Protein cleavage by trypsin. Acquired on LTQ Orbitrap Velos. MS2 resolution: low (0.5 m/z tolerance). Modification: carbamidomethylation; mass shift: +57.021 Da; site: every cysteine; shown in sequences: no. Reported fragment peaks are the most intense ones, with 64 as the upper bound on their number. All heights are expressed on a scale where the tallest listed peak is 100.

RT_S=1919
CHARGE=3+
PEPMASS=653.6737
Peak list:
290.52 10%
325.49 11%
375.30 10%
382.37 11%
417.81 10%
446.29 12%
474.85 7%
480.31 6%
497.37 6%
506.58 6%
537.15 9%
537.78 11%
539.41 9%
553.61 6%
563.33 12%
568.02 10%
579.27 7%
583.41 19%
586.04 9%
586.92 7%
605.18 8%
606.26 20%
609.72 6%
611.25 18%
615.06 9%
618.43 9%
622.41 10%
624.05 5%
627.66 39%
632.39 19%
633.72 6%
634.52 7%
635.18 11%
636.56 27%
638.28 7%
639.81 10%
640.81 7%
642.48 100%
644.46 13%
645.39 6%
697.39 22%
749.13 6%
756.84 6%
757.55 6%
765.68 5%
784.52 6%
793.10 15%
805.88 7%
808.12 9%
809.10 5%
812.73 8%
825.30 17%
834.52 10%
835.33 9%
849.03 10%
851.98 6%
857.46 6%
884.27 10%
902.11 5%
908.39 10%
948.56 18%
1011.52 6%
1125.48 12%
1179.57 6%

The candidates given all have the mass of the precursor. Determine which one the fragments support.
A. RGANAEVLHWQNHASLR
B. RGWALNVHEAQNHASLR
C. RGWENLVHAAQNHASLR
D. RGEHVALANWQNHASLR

Candidate D. b and y ions with a match: 13 for A, 9 for B, 10 for C and 23 for D.

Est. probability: 99%
Annotated peaks: 290.52 b5(2+), 375.30 y3, 382.37 b7(2+), 417.81 b8(2+), 446.29 y4, 474.85 b9(2+), 480.31 b4, 497.37 y8-H2O(2+), 506.58 y8(2+), 563.33 y9(2+), 568.02 b10(2+), 579.27 b5, 583.41 y5, 697.39 y6, 757.55 b13(2+), 793.10 b14(2+), 825.30 y7, 834.52 b8, 902.11 y16(2+), 948.56 b9, 1011.52 y8, 1125.48 y9, 1179.57 y10-NH3